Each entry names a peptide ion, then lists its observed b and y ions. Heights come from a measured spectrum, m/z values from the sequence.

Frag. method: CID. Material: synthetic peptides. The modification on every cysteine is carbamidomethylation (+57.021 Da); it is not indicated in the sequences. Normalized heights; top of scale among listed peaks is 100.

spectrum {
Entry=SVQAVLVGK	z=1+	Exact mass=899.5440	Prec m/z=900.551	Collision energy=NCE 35
# m/e, Relative intensity (%), Annotation
598.356, 100, b6
485.272, 61, b5
697.424, 60, b7
416.287, 54, y4
386.203, 38, b4
515.355, 19, y5
586.392, 18, y6
714.451, 16, y7
754.446, 16, b8
315.166, 12, b3
303.203, 9, y3
813.519, 1, y8
}

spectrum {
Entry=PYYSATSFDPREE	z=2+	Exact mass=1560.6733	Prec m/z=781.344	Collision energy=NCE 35
# m/e, Relative intensity (%), Annotation
530.257, 100, y4
1032.431, 57, b9
980.432, 15, y8
879.384, 11, y7
1138.501, 8, y10
1301.564, 8, y11
1051.469, 5, y9
683.304, 5, b6
645.284, 5, y5
582.256, 4, b5
792.352, 3, y6
424.187, 3, b3
261.123, 3, b2
917.404, 3, b8
707.817, 2, b12 2+
511.219, 2, b4
770.336, 1, b7
651.286, 1, y11 2+
433.204, 1, y3
1285.585, 1, b11
1464.628, 1, y12
643.296, 1, b11 2+
732.818, 1, y12 2+
1129.484, 1, b10
526.238, 1, y9 2+
277.103, 1, y2
440.196, 1, y7 2+
569.754, 1, y10 2+
1414.627, 1, b12
}

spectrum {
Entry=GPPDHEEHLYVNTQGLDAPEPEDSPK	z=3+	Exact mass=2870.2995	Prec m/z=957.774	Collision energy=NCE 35
# m/e, Relative intensity (%), Annotation
987.453, 100, b18 2+
894.421, 73, b16 2+
898.415, 68, y8
809.368, 43, b14 2+
899.364, 41, b8
1084.479, 35, y10
1254.585, 34, y12
969.452, 28, y9
672.320, 18, y6
837.879, 17, b15 2+
745.339, 12, b13 2+
1271.062, 10, b23 2+
1274.580, 9, b11
1012.448, 9, b9
694.815, 9, b12 2+
930.437, 8, y17 2+
1197.563, 7, y11
801.362, 7, y7
588.259, 7, b10 2+
637.794, 6, b11 2+
1175.512, 6, b10
1213.548, 5, b22 2+
1597.734, 4, y15
1359.120, 4, y24 2+
799.371, 4, y15 2+
848.905, 3, y16 2+
1388.623, 3, b12
742.349, 3, y14 2+
1253.080, 3, y22 2+
762.305, 3, b7
1035.979, 3, b19 2+
1382.643, 3, y13
331.198, 3, y3
446.225, 2, y4
1483.691, 2, y14
506.728, 2, b9 2+
1184.551, 2, y21 2+
1696.802, 1, y16
1120.029, 1, y20 2+
633.263, 1, b6
1489.671, 1, b13
986.979, 1, y18 2+
367.161, 1, b4
485.230, 1, y9 2+
575.267, 1, y5
1674.751, 1, b15
599.285, 1, y11 2+
336.664, 1, y6 2+
542.743, 1, y10 2+
450.186, 1, b8 2+
401.185, 1, y7 2+
504.220, 1, b5
1617.729, 1, b14
1973.899, 1, b18
1902.862, 1, b17
1363.104, 1, b25 2+
381.656, 1, b7 2+
1149.027, 1, b21 2+
1407.646, 1, y25 2+
}

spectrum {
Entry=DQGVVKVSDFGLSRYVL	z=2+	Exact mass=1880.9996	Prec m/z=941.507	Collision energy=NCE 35
# m/e, Relative intensity (%), Annotation
875.960, 100, b16 2+
883.994, 85, y16 2+
954.541, 73, y8
1156.600, 53, y10
1255.668, 38, y11
826.426, 29, b15 2+
928.473, 28, b9
1383.763, 27, y12
726.414, 19, b7
1482.832, 15, y13
807.472, 15, y7
819.964, 14, y15 2+
1069.568, 11, y9
637.367, 9, y5
813.446, 9, b8
744.894, 8, b14 2+
400.183, 8, b4
499.251, 7, b5
791.454, 6, y14 2+
750.451, 5, y6
741.919, 5, y13 2+
301.114, 5, b3
692.385, 5, y12 2+
627.346, 4, b6
550.335, 3, y4
1245.647, 3, b12
1075.542, 3, b10
1132.563, 3, b11
566.785, 2, b11 2+
1638.921, 2, y15
628.338, 2, y11 2+
1332.679, 1, b13
623.327, 1, b12 2+
1488.781, 1, b14
1651.844, 1, b15
394.234, 1, y3
407.227, 1, b8 2+
1581.900, 1, y14
535.287, 1, y9 2+
538.275, 1, b10 2+
1750.912, 1, b16
}

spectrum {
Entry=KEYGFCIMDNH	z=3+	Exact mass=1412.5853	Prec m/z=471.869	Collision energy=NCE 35
# m/e, Relative intensity (%), Annotation
516.187, 100, y4
629.271, 67, y5
393.168, 57, b6 2+
449.710, 52, b7 2+
515.230, 35, b8 2+
395.155, 29, y6 2+
385.147, 28, y3
785.329, 25, b6
315.139, 23, y5 2+
643.252, 21, y10 2+
625.298, 20, b5
258.597, 13, y4 2+
156.077, 12, y1
898.413, 10, b7
578.731, 8, y9 2+
478.230, 5, b4
572.744, 5, b9 2+
421.208, 5, b3
313.153, 5, b5 2+
497.199, 4, y8 2+
270.120, 4, y2
789.302, 2, y6
211.108, 1, b3 2+
1029.453, 1, b8
193.077, 1, y3 2+
1144.480, 1, b9
936.370, 1, y7
1156.455, 1, y9
}

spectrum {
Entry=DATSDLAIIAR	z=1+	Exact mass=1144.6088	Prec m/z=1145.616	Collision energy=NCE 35
# m/e, Relative intensity (%), Annotation
1030.589, 100, y10
656.445, 90, y6
674.299, 7, b7
787.383, 6, b8
771.472, 3, y7
959.552, 3, y9
858.504, 3, y8
543.361, 3, y5
472.324, 3, y4
900.467, 2, b9
603.262, 2, b6
359.240, 1, y3
490.178, 1, b5
971.504, 1, b10
375.151, 1, b4
}